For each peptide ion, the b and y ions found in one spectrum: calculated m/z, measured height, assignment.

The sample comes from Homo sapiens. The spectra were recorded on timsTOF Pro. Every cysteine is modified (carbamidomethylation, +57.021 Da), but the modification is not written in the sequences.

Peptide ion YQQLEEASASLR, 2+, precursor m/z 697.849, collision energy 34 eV
288.203	41	y2
292.129	100	b2
375.235	48	y3
420.188	44	b3
446.272	58	y4
533.272	61	b4
533.304	42	y5
604.341	41	y6
733.384	45	y7
862.427	29	y8
975.511	51	y9
1103.569	54	y10

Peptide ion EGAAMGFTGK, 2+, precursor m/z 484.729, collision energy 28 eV
305.182	46	y3
329.146	30	b4
452.250	46	y4
509.272	52	y5
640.312	100	y6
711.349	25	y7
782.387	30	y8
839.408	19	y9

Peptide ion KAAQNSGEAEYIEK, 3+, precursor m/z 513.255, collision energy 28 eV
276.155	94	y2
389.239	72	y3
552.303	100	y4
669.812	24	y12 2+
681.345	52	y5
752.383	67	y6
786.374	61	b8
881.425	13	y7
938.447	40	y8
1025.479	32	y9

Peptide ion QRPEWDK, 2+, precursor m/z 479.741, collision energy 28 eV
285.167	71	b2
448.219	84	y3
511.262	67	b4
674.314	100	y5
697.342	39	b5
812.369	77	b6
830.416	66	y6

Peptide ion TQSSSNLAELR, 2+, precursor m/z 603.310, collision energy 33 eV
488.283	39	y4
601.367	42	y5
715.410	58	y6
802.442	39	y7
889.474	17	y8
918.416	67	b9
976.506	100	y9
1104.564	40	y10

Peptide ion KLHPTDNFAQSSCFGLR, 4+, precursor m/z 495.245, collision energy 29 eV
345.224	44	y3
379.245	43	b3
403.711	100	b7 2+
477.246	80	b8 2+
492.293	97	y4
652.324	49	y5
692.373	34	b6
739.356	49	y6
806.416	45	b7
826.388	16	y7
953.484	31	b8
954.446	55	y8
1024.521	20	b9
1025.483	52	y9

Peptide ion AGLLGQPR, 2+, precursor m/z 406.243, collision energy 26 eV
242.150	58	b3
272.172	35	y2
400.230	82	y3
457.252	57	y4
570.336	100	y5
683.420	83	y6
740.441	58	y7

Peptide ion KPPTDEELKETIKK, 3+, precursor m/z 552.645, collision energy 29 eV
323.208	67	b3
489.340	40	y4
539.282	40	b5
618.382	59	y5
668.325	47	b6
715.891	86	y12 2+
746.477	37	y6
764.417	100	y13 2+
797.368	42	b7
859.561	69	y7
910.452	47	b8
988.604	81	y8
1381.721	53	b12

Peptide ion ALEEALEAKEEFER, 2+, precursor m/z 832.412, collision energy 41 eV
314.171	54	b3
451.230	45	y3
514.251	62	b5
627.335	73	b6
709.315	54	y5
756.377	100	b7
827.415	51	b8
837.410	15	y6
908.447	48	y7
1037.490	42	y8
1084.552	36	b10
1150.574	89	y9
1221.611	18	y10
1350.654	68	y11
1489.706	26	b13

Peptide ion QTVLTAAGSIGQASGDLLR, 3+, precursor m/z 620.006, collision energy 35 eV
366.206	44	y7 2+
401.287	38	y3
442.266	46	b4
543.314	59	b5
573.336	31	y5
614.351	23	b6
660.367	53	y6
685.388	9	b7
731.405	100	y7
742.409	20	b8
829.441	34	b9
859.463	35	y8
916.485	80	y9
1029.569	11	y10
1244.659	33	y13

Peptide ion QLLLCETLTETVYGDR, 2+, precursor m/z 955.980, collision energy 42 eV
347.167	57	y3
355.234	19	b3
468.318	58	b4
510.231	75	y4
628.349	100	b5
839.389	77	y7
940.437	98	y8
1053.521	47	y9
1072.571	86	b9
1283.611	42	y11
1556.726	42	y13